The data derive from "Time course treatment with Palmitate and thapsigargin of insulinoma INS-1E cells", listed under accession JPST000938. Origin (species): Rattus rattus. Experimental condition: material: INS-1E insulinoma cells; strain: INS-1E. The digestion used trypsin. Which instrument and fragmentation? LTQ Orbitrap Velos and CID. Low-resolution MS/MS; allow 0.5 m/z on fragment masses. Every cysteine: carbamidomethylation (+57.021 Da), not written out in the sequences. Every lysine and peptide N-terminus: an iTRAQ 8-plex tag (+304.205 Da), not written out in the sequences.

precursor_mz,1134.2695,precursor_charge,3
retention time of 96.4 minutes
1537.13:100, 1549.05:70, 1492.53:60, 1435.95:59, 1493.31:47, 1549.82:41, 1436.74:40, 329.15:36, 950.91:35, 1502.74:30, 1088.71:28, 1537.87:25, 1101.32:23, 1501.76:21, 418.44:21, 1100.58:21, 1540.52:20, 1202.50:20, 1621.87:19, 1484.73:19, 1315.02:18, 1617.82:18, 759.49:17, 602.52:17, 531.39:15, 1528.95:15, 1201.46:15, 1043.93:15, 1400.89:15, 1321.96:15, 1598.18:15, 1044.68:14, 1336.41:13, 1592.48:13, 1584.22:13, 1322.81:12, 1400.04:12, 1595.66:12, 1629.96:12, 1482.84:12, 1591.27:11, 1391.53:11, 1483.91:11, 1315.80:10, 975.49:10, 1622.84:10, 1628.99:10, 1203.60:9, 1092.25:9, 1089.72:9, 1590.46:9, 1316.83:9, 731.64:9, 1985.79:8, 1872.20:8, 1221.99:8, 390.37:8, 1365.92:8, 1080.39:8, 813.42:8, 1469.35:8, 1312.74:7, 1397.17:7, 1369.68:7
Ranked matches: {"LLAENNEIISNIRDSVINLSESVEDGPR": "99%"}
Modified residues: only the fixed ones
Elemental formula: C137[13C]7H242N41[15N]O52
Precursor mass error: +2.3 ppm
Precursor neutral mass: 3399.787 Da
Residues the ladder does not order: E7-I9, S10-I12, R13-D14, S15-I17, N18-L19, S20-E21, S22-D25, G26-R28
Labelled peaks: 1537.13 (b25(2+)), 1492.53 (y27(2+)), 1435.95 (y26(2+)), 329.15 (y3), 950.91 (b14(2+)), 1088.71 (y10 or b7), 1501.76 (y14), 418.44 (b1), 1100.58 (y20(2+) or b17(2+)), 1202.50 (y11), 1315.02 (b9), 759.49 (y7), 602.52 (b3), 531.39 (b2), 1043.93 (b16(2+) or y19(2+)), 1321.96 (b21(2+)), 1629.96 (b12 iso1), 1391.53 (y25-H2O(2+)), 975.49 (y9), 1628.99 (b12), 1203.60 (y11 iso1), 731.64 (b4), 1221.99 (y22(2+)), 390.37 (a1), 1312.74 (b21-H2O(2+))